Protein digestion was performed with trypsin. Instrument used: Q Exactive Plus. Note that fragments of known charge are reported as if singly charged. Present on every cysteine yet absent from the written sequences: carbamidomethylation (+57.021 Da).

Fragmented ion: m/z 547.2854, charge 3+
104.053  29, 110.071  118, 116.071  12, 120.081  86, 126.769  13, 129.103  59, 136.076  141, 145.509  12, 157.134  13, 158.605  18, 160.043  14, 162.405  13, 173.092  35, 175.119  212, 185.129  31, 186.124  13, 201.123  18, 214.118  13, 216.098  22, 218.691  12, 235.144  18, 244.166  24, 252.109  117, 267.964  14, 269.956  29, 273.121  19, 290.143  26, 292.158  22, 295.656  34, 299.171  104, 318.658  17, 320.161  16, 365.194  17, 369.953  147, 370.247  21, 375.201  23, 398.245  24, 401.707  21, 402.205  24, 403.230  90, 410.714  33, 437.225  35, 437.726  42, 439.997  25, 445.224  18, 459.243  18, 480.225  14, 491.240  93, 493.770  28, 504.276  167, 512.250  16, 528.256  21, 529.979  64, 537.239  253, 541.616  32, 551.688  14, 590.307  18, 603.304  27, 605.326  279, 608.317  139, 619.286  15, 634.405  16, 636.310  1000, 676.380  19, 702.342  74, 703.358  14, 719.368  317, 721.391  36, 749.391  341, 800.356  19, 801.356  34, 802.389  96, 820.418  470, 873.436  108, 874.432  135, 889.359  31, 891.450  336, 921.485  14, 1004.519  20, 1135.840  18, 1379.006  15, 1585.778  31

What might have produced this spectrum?
HNIDGVIATNTTLDR, near certain

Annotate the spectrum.
110.071,imm. H
157.134,internal IA-CO
173.092,internal AT
175.119,y(1)
185.129,internal IA
216.098,internal TN
252.109,b(2)
273.121,y(2)-NH3
290.143,y(2)
318.658,b(6)^2
365.194,b(3)
375.201,b(7)^2
401.707,b(8)-H2O^2
402.205,b(8)-NH3^2
403.230,y(3)
410.714,b(8)^2
437.225,y(8)-H2O^2
480.225,b(4)
493.770,y(9)-H2O^2
504.276,y(4)
537.239,b(5)
541.616,parent-NH3^3
605.326,y(5)
608.317,a(6)
619.286,b(6)-NH3
636.310,b(6)
702.342,y(6)-NH3
719.368,y(6)
749.391,b(7)
820.418,b(8)
873.436,y(8)-H2O
874.432,y(8)-NH3
891.450,y(8)
921.485,b(9)

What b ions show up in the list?
b2, b3, b4, b5, b6, b7, b8 and b9.

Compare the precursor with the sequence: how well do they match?
Using the theoretical m/z of 547.2848, one obtains an error of +1.1 ppm.

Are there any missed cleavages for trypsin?
Missed sites: 0.